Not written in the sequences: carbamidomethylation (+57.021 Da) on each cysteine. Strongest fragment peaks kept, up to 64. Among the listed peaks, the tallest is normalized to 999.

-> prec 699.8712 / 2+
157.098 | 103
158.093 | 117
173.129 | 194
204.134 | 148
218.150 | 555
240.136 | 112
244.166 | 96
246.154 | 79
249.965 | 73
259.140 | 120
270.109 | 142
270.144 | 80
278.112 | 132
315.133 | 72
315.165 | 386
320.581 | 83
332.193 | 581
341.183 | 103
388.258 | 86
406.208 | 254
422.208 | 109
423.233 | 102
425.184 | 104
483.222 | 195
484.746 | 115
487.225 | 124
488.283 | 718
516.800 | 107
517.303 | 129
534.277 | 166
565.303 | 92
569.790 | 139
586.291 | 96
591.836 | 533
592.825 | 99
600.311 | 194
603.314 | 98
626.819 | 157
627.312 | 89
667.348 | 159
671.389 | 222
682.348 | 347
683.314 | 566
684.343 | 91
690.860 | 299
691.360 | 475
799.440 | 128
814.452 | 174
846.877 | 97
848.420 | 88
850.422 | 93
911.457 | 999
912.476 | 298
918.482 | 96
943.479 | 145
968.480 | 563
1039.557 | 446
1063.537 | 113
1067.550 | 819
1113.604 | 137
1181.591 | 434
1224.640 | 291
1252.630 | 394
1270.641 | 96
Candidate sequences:
- SENRIVPDGVNAK	near certain
Mods: none; Chemical formula: C58H99N19O21; Calculated monoisotopic mass: 1397.7263 Da; Bond coverage: 9 of 12; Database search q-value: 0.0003; Precursor neutral mass: 1397.728 Da
Peak identities:
911.457: b8
1067.550: b10
488.283: y5
332.193: y3
968.480: b9
218.150: y2
591.836: y11^2+
691.360: parent-NH3^2+
1039.557: a10
1181.591: b11
1252.630: b12
315.165: y3-NH3
682.348: b6-NH3
690.860: parent-H2O^2+
1224.640: a12
483.222: PDGVN internal
600.311: b5
534.277: b10^2+
626.819: b12^2+
270.109: PDG internal
799.440: y8
487.225: b4
484.746: b9^2+
157.098: GV internal
603.314: y6

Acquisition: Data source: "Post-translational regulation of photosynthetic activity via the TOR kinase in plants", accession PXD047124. organism=Nicotiana benthamiana. Recorded for this sample: material: leaf; treatment: vehicle (DMSO). The enzyme used for digestion was trypsin. Precursors were fragmented using HCD; instrument: Q Exactive.